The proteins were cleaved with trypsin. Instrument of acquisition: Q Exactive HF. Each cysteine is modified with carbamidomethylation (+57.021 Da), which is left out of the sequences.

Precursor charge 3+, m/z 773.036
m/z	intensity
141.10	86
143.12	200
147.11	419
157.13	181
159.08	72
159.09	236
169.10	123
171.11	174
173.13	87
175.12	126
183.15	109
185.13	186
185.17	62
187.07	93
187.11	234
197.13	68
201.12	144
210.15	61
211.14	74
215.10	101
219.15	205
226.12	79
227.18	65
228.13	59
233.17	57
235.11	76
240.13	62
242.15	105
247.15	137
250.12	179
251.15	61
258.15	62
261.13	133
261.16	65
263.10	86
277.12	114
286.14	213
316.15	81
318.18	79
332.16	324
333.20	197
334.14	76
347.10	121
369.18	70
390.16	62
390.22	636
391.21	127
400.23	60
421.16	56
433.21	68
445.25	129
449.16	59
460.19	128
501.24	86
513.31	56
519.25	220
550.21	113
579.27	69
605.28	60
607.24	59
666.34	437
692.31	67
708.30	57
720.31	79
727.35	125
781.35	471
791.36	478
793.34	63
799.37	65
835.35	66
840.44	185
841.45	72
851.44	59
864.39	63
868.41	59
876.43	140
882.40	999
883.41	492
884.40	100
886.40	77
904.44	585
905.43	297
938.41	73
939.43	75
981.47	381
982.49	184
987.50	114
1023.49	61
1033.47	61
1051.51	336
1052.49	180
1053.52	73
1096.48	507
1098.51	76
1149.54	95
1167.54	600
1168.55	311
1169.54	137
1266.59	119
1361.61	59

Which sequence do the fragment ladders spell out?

The neutral mass of the precursor (m/z 773.036, 3+) is 2316.086 Da.

y series | from C-terminus | start H2O + H+ (19.018):
y1 147.11: +128.09 = K
y3 390.22: +243.11 = a mass that would fit D + K, or G + W
y4 519.25: +129.03 = E
y5 666.34: +147.09 = F
y6 781.35: +115.01 = D
y7 882.40: +101.05 = T
y8 981.47: +99.07 = V
y9 1096.48: +115.01 = D
y10 1167.54: +71.06 = A
y11 1266.59: +99.05 = V
MH+ - last y ion: 1050.50 = an unread stretch

From a start of one proton (1.007), the b ions read from the N-terminal end:
b2 185.13: +184.12 = a mass that would fit A + L/I
b3 332.16: +147.03 = M(+15.99)
b4 445.25: +113.09 = L/I
b5 605.28: +160.03 = C(+57.02)
b 791.36: +186.08 = a mass that would fit W, or A + D, or E + G
b 904.44: +113.08 = L/I
b 1051.51: +147.07 = F

Result: [184.12]M(ox)LC[186.08]LFVADVTDFE[243.11]K, incomplete where a mass is shown. L stands for leucine or isoleucine, which have the same mass.

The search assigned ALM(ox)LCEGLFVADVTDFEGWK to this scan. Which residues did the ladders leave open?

184.12 Da is AL, whose residues add up to 184.121.
186.08 Da is EG, whose residues add up to 186.064.
243.11 Da is GW, whose residues add up to 243.101.
Peptide mass: 2316.081 Da (calculated).

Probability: 99%
Peaks accounted for:
143.12  GL-CO internal
147.11  y1
157.13  a2
159.08  EG-CO internal
159.09  Imm-W
171.11  GL internal
173.13  VT-CO internal
185.13  b2
187.07  EG internal
187.11  DV-CO internal
201.12  VT internal
215.10  DV internal
219.15  FV-CO internal
233.17  LF-CO internal
235.11  DF-CO internal
247.15  FV internal
261.13  LM(ox) internal
261.16  LF internal
263.10  DF internal
277.12  FE internal
286.14  VAD internal
316.15  DVT internal
318.18  GLF internal
332.16  b3
334.14  FEG internal
347.10  CEG internal
390.22  y3
421.16  M(ox)LC internal
433.21  FVAD internal
445.25  b4
460.19  LCEG internal
501.24  y4-H2O
519.25  y4
605.28  b5
666.34  y5
727.35  b7-CH4SO
781.35  y6
791.36  b7
840.44  b8-CH4SO
864.39  y7-H2O
876.43  a8
882.40  y7
886.40  b8-H2O
904.44  b8
981.47  y8
987.50  b9-CH4SO
1033.47  b9-H2O
1051.51  b9
1096.48  y9
1149.54  y10-H2O
1167.54  y10
1266.59  y11